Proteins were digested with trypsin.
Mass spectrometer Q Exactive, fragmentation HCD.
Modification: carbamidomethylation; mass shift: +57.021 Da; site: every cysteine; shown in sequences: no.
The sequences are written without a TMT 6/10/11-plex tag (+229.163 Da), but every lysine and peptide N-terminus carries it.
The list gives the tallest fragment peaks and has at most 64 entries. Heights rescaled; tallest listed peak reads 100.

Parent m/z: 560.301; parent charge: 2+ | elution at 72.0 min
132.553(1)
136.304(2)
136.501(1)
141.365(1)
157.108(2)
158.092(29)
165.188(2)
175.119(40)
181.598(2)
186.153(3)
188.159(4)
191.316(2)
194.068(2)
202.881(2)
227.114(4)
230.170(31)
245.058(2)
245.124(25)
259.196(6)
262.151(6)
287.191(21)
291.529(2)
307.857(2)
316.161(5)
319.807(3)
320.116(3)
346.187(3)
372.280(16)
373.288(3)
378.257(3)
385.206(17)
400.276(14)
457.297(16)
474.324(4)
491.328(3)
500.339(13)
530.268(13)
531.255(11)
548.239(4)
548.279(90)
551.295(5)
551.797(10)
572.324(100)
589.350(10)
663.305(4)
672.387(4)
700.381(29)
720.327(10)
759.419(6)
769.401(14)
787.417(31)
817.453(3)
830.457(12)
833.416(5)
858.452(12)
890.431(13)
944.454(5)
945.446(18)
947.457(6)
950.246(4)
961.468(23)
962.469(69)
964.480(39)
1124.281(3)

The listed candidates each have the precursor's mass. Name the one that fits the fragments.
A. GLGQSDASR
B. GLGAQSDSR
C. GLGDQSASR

Result: C, GLGDQSASR.

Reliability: 0.99
What each peak is: [(175.119, "y1"), (262.151, "y2"), (548.279, "y5"), (663.305, "y6"), (720.327, "y7"), (833.416, "y8"), (287.191, "b1"), (400.276, "b2"), (457.297, "b3"), (572.324, "b4"), (700.381, "b5"), (787.417, "b6"), (858.452, "b7"), (157.108, "y1-H2O"), (158.092, "y1-NH3"), (245.124, "y2-NH3"), (316.161, "y3-NH3"), (530.268, "y5-H2O"), (531.255, "y5-NH3"), (769.401, "b6-H2O"), (259.196, "a1"), (372.280, "a2"), (672.387, "a5"), (759.419, "a6"), (830.457, "a7"), (551.295, "precursor-H2O^2+"), (230.170, "tag ion")]